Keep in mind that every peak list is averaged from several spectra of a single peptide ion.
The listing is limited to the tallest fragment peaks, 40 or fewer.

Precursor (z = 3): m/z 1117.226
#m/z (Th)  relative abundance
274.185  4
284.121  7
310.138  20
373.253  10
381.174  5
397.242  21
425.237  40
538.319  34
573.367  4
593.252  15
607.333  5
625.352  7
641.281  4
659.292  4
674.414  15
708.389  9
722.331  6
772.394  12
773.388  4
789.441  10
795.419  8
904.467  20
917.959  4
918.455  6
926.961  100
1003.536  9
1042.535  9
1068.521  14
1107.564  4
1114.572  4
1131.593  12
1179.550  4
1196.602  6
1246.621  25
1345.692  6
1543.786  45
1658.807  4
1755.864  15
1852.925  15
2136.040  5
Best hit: Q(-17.03)SLILSTSQTTAPDAPPDPTVDQVDDTSIVVR
P(correct): 0.99
Modifications: cyclisation to pyroglutamate on Q1 | Calculated mass: 3348.6573 Da | Bonds covered: 19 of 31 | Order not shown by the fragments: Q1-I4, T7-T10, T11-A12, P13-A15, P19-T20, S28-I29, V31-R32
What each peak is:
* 274.19 = y2
* 284.12 = int APD
* 310.14 = int PPD
* 373.25 = y3
* 381.17 = int PDAP
* 397.24 = a4
* 425.24 = b4
* 538.32 = b5
* 573.37 = y5
* 593.25 = int PDAPPD
* 625.35 = b6
* 674.41 = y6
* 708.39 = b7-H2O
* 772.39 = y14^2
* 789.44 = y7
* 795.42 = b8-H2O
* 904.47 = y8
* 917.96 = y17-H2O^2
* 918.46 = y17-NH3^2
* 926.96 = y17^2
* 1003.54 = y9
* 1042.54 = b10
* 1068.52 = y20^2
* 1114.57 = y10-NH3
* 1131.59 = y10
* 1196.60 = b12-H2O
* 1246.62 = y11
* 1345.69 = y12
* 1543.79 = y14
* 1658.81 = y15
* 1755.86 = y16
* 1852.93 = y17
* 2136.04 = y20

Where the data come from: The sample was prepared from Mus musculus. Peptides were fragmented with HCD.